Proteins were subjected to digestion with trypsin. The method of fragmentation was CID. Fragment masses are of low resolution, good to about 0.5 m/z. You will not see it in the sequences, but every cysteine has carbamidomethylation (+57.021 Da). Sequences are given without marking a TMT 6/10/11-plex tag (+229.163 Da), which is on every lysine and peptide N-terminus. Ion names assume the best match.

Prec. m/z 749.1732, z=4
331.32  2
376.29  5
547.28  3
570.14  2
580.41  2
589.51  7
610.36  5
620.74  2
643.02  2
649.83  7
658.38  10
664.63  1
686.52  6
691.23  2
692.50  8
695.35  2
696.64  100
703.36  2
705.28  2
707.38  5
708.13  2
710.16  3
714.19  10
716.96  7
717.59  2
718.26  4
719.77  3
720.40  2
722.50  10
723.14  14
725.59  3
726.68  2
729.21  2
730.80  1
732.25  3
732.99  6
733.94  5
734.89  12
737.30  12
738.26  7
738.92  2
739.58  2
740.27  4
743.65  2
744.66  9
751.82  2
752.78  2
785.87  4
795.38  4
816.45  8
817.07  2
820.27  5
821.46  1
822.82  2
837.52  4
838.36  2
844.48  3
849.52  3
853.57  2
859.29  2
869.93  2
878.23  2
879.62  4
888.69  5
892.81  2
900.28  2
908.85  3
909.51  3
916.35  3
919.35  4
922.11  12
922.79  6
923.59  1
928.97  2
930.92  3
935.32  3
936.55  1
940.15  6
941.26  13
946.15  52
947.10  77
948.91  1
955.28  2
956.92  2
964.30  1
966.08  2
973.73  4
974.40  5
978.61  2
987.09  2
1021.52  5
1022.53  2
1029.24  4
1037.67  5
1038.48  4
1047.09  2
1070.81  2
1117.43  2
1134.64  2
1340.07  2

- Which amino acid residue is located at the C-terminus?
  K, lysine.

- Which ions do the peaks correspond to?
  y1 +K (376.29) | y3 +YA (610.36) | y5 +VQ (837.52) | y7 +PS (1021.52) | b3 +TSE (547.28) | b4 +C (707.38) | b5 +I (820.27) | b6 +V (919.35) | b13(3+) (658.38) | b9-H2O(2+) (737.30) | b15-NH3(3+) or b15-H2O(3+) (714.19) | precursor-H2O(4+) (744.66) | b5 iso1 (821.46) | y5 iso1 (838.36) | y7 iso1 (1022.53)

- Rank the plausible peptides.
  TSECIVQSKPVERPSVQYAK
Match confidence: near certain, 99%

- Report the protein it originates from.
  Protein phosphatase Slingshot homolog 2 (Ssh2, Q5SW75), residues 1329 to 1348.

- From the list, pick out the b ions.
  b3, b4, b5, b6 and b13.